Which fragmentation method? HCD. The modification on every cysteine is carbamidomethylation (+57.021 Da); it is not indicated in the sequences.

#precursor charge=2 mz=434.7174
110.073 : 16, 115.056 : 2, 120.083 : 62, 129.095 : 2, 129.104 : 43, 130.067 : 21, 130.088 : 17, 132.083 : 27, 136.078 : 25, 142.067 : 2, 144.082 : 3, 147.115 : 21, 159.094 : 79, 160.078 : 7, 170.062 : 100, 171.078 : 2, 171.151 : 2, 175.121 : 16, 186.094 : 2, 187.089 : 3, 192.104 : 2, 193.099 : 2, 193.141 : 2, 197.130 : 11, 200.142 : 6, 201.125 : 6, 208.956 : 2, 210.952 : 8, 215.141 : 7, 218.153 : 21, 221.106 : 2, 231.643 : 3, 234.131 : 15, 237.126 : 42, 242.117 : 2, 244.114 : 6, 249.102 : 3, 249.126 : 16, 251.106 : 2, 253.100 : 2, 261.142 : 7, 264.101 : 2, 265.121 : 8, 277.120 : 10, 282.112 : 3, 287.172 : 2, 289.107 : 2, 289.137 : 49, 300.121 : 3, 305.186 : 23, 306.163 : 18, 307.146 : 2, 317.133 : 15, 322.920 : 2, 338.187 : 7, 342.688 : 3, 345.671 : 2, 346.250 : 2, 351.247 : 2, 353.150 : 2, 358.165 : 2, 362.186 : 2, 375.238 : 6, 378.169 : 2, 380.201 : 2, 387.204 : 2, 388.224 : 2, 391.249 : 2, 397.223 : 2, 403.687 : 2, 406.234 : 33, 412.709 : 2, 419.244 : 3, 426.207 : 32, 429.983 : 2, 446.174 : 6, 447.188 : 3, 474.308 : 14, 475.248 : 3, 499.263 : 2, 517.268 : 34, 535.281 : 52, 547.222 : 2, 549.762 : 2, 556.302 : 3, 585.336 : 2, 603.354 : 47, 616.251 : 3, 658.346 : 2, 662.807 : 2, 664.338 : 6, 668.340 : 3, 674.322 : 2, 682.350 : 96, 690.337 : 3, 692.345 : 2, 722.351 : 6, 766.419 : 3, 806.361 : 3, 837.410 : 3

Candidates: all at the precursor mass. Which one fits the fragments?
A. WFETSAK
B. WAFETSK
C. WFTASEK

Which one? A, WFETSAK. Match counts for b and y ions: 6 for A, 2 for B and 3 for C.

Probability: 99%
Fragment annotation: 147.115: y1 +K | 218.153: y2 +A | 305.186: y3 +S | 406.234: y4 +T | 535.281: y5 +E | 682.350: y6 +F | 129.104: y1-H2O | 130.088: y1-NH3 | 200.142: y2-H2O | 201.125: y2-NH3 | 287.172: y3-H2O | 388.224: y4-H2O | 517.268: y5-H2O | 664.338: y6-H2O | 306.163: a2 | 426.207: precursor-NH3(2+) | 249.126: internal FE-CO | 277.120: internal FE | 378.169: internal FET | 120.083: imm. F | 159.094: imm. W